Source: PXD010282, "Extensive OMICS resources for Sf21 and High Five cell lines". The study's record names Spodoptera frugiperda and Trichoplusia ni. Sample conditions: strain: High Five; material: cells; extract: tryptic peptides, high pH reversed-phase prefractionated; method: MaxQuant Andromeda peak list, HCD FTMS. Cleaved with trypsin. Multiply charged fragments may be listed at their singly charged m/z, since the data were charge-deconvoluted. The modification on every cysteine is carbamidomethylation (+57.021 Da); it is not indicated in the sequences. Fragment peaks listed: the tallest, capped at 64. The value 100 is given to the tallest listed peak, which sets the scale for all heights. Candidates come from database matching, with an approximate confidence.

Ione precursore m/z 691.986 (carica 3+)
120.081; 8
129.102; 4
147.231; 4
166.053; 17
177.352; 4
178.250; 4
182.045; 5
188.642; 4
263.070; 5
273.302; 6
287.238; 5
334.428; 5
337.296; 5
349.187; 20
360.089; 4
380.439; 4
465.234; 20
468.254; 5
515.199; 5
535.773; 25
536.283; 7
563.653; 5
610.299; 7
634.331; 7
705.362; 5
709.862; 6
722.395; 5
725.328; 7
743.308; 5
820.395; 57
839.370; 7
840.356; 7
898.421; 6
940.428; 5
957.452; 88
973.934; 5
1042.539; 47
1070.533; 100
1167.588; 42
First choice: RPAPPDADHLPPPGFNDNM[+15.9949], 90%
Calculated monoisotopic mass: 2072.9374 Da; Cleavages seen: 8 of 18; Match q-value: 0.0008; Precursor neutral mass: 2072.936 Da; Order not shown by the fragments: R1-D6, P12-G14, F15-N18
Annotation: 120.081 is Imm-F, 166.053 is y1, 263.070 is y2-NH3, 349.187 is internal PPPG, 535.773 is b10^2+, 610.299 is internal PPPGFN, 634.331 is b6, 705.362 is b7, 709.862 is b14^2+, 820.395 is b8, 940.428 is b9-NH3, 957.452 is b9, 1042.539 is a10, 1070.533 is b10, 1167.588 is b11